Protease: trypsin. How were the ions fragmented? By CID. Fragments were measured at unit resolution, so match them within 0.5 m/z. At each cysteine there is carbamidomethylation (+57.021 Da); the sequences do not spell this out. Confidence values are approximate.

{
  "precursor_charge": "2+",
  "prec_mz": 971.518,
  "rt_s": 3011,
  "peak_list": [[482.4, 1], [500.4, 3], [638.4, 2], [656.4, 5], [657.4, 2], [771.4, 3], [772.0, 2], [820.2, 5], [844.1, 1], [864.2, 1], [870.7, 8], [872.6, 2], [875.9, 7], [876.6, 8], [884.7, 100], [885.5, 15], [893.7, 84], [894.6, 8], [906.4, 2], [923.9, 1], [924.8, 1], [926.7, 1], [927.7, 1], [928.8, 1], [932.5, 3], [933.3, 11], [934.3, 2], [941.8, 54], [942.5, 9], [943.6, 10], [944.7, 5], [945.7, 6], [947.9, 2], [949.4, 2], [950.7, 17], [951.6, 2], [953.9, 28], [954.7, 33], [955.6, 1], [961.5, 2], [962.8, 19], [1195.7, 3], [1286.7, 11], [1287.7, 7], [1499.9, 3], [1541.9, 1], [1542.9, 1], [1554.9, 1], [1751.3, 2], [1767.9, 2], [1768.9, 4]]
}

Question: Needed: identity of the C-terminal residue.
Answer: Arginine [R].

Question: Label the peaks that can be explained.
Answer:
- y5, 656.4
- y5 isotope, 657.4
- b14++, 771.4
- b15++, 820.2
- y7 or b16++, 884.7
- y16++, 893.7
- b9-H2O, 943.6
- b9-H2O isotope, 944.7
- b9, 961.5
- precursor-H2O++, 962.8
- b12, 1286.7
- b12 isotope, 1287.7
- b14, 1541.9
- b14 isotope, 1542.9
- y16-NH3, 1768.9

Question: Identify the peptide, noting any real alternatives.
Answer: RVGGSNYQVPVEVRPER
Match confidence: near certain

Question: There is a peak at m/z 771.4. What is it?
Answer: You are looking at b14++ at m/z 771.4, which corresponds to the first 14 residues (RVGGSNYQVPVEVR), charge 2+.

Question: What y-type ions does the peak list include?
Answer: y5 and y16.